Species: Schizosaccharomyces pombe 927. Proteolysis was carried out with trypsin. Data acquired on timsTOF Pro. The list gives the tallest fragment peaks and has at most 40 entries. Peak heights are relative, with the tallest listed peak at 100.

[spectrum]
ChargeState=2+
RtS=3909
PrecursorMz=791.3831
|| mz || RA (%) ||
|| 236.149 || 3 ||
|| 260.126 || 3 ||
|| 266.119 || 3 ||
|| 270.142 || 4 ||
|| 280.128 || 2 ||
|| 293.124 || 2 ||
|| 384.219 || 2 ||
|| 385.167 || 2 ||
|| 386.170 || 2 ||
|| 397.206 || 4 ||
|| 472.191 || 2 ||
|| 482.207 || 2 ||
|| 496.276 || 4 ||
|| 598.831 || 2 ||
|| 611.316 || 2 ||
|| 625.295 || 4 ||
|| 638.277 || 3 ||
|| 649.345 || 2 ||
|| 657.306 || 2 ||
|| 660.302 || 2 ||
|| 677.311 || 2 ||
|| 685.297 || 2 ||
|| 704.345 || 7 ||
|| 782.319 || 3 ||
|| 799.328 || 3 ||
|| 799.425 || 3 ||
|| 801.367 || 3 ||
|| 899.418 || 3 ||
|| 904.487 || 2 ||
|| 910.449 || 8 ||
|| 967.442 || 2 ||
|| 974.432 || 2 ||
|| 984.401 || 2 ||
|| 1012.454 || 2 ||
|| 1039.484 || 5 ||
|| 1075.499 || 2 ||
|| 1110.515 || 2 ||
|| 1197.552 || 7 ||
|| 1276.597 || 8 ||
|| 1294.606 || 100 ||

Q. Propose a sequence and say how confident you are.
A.
1. SSLPSAENWNVYSK (confidence 99%)

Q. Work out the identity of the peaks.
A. {"y3 +YSK": 397.206, "y4 +V": 496.276, "y7 +NWN": 910.449, "y8 +E": 1039.484, "y9 +A": 1110.515, "y10 +S": 1197.552, "y11 +P": 1294.606, "y12++ +L": 704.345, "y11-H2O": 1276.597, "b3-H2O": 270.142, "int(PSAENW)": 685.297}